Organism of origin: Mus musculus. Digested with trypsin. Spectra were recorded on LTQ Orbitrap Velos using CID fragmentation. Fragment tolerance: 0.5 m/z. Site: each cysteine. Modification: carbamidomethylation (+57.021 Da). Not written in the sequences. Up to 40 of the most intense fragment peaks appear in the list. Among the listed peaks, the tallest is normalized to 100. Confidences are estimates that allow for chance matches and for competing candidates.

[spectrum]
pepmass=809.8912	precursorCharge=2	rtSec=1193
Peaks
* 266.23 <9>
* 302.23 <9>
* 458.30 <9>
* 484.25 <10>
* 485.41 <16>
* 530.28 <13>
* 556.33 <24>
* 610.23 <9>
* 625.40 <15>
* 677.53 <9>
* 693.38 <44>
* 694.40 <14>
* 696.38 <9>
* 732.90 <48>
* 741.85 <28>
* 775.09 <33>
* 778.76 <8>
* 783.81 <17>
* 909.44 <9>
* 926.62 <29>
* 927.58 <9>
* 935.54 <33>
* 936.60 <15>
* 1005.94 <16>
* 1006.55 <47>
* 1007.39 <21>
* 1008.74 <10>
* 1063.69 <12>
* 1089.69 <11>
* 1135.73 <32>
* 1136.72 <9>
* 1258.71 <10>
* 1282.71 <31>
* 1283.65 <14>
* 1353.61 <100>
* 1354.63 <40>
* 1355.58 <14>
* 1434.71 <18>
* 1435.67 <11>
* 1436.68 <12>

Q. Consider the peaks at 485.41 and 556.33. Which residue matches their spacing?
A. The gap amounts to 70.92; the matching residue is alanine (A) at residue mass 71.04.

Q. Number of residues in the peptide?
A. Its length is 14 residues.

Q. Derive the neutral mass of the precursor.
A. 1617.768 Da; that is (m/z − 1.00728) times 2.

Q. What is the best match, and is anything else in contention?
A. HQAFEAELHANADR[Label:13C(6)15N(4)], very high

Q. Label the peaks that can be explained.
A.
485.41,y4
556.33,y5
693.38,y6
935.54,y8
1006.55,y9
1135.73,y10
1282.71,y11
1353.61,y12
677.53,y12^2+
266.23,b2
484.25,b4
926.62,b8
1063.69,b9
1434.71,b13
909.44,b8-17
694.40,y6 M+1
927.58,b8 M+1
936.60,y8 M+1
1007.39,y9 M+1
1136.72,y10 M+1
1283.65,y11 M+1
1354.63,y12 M+1
1435.67,b13 M+1

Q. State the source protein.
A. Spectrin alpha chain, non-erythrocytic 1 (Sptan1, P16546), residues 1592 to 1605.

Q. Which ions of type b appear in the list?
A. b2, b4, b8, b9 and b13.